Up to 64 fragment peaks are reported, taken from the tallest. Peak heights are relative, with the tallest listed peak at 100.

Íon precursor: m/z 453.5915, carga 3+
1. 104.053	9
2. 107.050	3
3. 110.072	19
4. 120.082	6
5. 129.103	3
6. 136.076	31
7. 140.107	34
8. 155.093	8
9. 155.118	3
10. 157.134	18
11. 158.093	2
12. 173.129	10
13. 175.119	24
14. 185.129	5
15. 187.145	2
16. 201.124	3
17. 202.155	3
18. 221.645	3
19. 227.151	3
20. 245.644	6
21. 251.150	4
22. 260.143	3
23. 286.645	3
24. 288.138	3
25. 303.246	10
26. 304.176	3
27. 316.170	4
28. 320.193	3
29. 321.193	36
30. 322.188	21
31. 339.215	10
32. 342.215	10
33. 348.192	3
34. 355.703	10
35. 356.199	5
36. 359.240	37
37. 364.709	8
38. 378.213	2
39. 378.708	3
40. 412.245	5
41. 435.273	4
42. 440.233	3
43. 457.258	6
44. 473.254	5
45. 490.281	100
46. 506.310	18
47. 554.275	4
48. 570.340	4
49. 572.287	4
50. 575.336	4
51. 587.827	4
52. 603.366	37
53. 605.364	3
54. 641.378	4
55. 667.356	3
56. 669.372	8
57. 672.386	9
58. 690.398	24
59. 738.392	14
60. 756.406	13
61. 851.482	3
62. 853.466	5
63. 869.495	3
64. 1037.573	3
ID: ALHK[Propionyl]YSLMK[Propionyl]R - strong
Modifications: propionylation on K4 and propionylation on K9
Monoisotopic mass: 1357.7540 Da
Intensity explained: 71%
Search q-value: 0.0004
Source protein: Sorting nexin-8 (SNX8, Q9Y5X2)
Position in protein: 345-354
Species: Homo sapiens
Fragment assignments: {"immonium M": 104.053, "immonium H": 110.072, "immonium Y": 136.076, "a2": 157.134, "y1-NH3": 158.093, "SL-CO internal": 173.129, "y1": 175.119, "b2": 185.129, "SL internal": 201.124, "y3++": 245.644, "LH internal": 251.150, "b3-H2O": 304.176, "MK[Propionyl] internal": 316.170, "b3": 322.188, "y2-NH3": 342.215, "K[Propionyl]Y internal": 348.192, "y2": 359.240, "b6++": 378.708, "LHK[Propionyl] internal": 435.273, "y3-NH3": 473.254, "y3": 490.281, "b4": 506.310, "HK[Propionyl]YS internal": 572.287, "y8++": 587.827, "y4": 603.366, "a5": 641.378, "b5": 669.372, "y5-H2O": 672.386, "y5": 690.398, "b6-H2O": 738.392, "b6": 756.406, "b7-H2O": 851.482, "y6": 853.466, "b7": 869.495}

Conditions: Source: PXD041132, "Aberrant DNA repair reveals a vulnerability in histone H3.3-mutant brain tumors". Sampled organism(s): Homo sapiens. Sample conditions: strain: U2OS; material: cells (histone gel bands from total extract). The digestion used trypsin. Instrument = Q Exactive HF; fragmentation = HCD.